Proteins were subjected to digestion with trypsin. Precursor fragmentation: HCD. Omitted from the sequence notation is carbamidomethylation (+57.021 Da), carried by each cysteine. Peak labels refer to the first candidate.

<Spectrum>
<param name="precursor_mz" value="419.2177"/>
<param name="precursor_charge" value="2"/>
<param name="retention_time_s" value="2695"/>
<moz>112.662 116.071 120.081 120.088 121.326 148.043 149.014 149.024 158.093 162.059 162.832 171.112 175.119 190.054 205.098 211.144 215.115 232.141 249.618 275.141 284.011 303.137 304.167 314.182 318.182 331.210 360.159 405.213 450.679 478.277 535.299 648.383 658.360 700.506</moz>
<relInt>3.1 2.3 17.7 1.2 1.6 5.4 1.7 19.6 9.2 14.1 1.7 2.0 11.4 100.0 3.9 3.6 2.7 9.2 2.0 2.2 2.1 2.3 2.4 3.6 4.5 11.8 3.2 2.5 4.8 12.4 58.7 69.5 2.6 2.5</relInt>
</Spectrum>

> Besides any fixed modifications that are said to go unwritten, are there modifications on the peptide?
Reportable modification: yes; acetylation on the N-terminus and oxidation on M1.

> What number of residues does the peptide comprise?
Number of residues: 7.

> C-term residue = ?
R, arginine.

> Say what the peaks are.
175.12 [y1], 232.14 [y2], 331.21 [y3], 478.28 [y4], 535.30 [y5], 648.38 [y6], 190.05 [b1], 303.14 [b2], 360.16 [b3], 158.09 [y1-NH3], 215.12 [y2-NH3], 314.18 [y3-NH3], 162.06 [a1], 275.14 [a2], 171.11 [int LG], 205.10 [int GF], 304.17 [int GFV], 318.18 [int LGF], 120.08 [immonium F]

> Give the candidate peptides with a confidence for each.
{"[Acetyl]-M[Oxidation]LGFVGR": "99%"}